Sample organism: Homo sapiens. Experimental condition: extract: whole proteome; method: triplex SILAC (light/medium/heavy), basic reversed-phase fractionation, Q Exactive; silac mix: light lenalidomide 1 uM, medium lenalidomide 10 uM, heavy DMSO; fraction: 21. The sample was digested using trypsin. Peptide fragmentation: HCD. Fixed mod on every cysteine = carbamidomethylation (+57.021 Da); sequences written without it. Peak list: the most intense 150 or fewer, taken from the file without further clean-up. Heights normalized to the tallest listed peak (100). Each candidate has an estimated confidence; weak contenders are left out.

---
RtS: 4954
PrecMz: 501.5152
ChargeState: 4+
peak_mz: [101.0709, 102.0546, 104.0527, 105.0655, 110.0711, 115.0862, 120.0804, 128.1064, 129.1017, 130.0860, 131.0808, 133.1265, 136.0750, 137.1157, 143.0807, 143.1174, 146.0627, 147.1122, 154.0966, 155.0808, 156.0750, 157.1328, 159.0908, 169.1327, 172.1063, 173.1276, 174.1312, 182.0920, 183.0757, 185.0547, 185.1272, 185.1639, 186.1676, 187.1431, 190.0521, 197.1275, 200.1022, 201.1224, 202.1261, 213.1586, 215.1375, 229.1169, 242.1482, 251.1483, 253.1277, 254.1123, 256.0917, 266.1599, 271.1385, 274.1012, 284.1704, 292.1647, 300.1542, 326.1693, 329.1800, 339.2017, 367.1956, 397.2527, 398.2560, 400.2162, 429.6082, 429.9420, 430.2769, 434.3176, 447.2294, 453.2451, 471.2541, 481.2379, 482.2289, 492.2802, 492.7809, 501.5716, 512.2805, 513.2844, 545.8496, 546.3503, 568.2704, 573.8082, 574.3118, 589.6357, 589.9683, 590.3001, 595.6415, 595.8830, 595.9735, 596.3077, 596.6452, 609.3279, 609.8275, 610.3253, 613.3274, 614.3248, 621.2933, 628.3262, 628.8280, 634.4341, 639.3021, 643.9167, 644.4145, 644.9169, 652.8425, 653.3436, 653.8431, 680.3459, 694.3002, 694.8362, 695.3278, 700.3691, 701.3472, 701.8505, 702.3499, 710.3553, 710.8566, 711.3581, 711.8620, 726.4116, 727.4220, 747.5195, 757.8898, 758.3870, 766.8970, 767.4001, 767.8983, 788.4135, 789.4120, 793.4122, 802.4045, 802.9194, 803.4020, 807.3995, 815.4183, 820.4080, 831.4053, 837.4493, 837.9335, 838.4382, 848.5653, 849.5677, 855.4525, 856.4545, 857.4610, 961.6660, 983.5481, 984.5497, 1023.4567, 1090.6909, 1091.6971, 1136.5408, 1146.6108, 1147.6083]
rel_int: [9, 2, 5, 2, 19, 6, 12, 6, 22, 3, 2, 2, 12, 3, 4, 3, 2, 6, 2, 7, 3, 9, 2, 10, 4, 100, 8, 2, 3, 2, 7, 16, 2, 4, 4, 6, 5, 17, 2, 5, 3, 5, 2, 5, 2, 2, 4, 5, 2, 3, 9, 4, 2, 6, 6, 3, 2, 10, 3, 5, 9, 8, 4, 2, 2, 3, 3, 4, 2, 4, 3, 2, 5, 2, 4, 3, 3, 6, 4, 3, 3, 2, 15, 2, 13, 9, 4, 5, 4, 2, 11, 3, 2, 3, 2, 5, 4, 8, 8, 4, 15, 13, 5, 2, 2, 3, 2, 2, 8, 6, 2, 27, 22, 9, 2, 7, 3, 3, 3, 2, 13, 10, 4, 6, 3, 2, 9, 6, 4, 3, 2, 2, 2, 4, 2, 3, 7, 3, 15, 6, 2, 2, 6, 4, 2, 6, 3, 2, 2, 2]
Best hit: SIQAALDSAYKELTDLHK
P(correct): 99%
Could also be: none close
Formula: C88H143N23O30; Calculated monoisotopic mass: 2002.0371 Da; Error: -2.7 ppm; Bond coverage: 16 of 17; Source protein: TATA element modulatory factor (TMF1, P82094); Residues the ladder does not order: S1-I2
Labelled peaks: a2 (173.1276); y12^2 (710.3553); y1-18 (129.1017); y12^2 isotope (710.8566); imm H (110.0711); b2 (201.1224); y7 (855.4525); y11^2 (652.8425); y11^2 isotope (653.3436); y13^2 (766.8970); imm Y (136.0750); y5 (613.3274); y13^2 isotope (767.4001); y3 (397.2527); internal AL-28 (157.1328); imm Q (101.0709); y12^2 2nd isotope (711.3581); y2 (284.1704); a2 isotope (174.1312); y12-18^2 (701.3472); y6 (726.4116); internal AL (185.1272); y7 isotope (856.4545); y9^2 (573.8082); b3 (329.1800); internal AA-28 (115.0862); y12-18^2 isotope (701.8505); y1 (147.1122); y8 (983.5481); internal LT-18 (197.1275); internal LD (229.1169); y10^2 (609.3279); internal QA (200.1022); y4 (512.2805); internal LH (251.1483); y11^2 2nd isotope (653.8431); b4 (400.2162); y2-18 (266.1599); y13^2 2nd isotope (767.8983); y8^2 (492.2802); y9^2 isotope (574.3118); internal YK (292.1647); internal QA-28 (172.1063); internal AA (143.0807); internal DSA-18 (256.0917); internal LT-28 (187.1431); y8 isotope (984.5497); y10^2 isotope (609.8275); y7-18 (837.4493); b5 (471.2541); y1-17 (130.0860); b5-18 (453.2451); internal DSA (274.1012); y15^2 isotope (838.4382); internal LT (215.1375); y3 isotope (398.2560); y8^2 isotope (492.7809); y13-18^2 (757.8898); imm E (102.0546); y9 (1146.6108); y12-18^2 2nd isotope (702.3499); y7 2nd isotope (857.4610); b2 isotope (202.1261); y15^2 (837.9335); y12^2 3rd isotope (711.8620); internal QAA (271.1385); internal IQ (242.1482); y14-18^2 (793.4122); y13-18^2 isotope (758.3870); y4 isotope (513.2844); internal ALD (300.1542); y10^2 2nd isotope (610.3253); y9 isotope (1147.6083)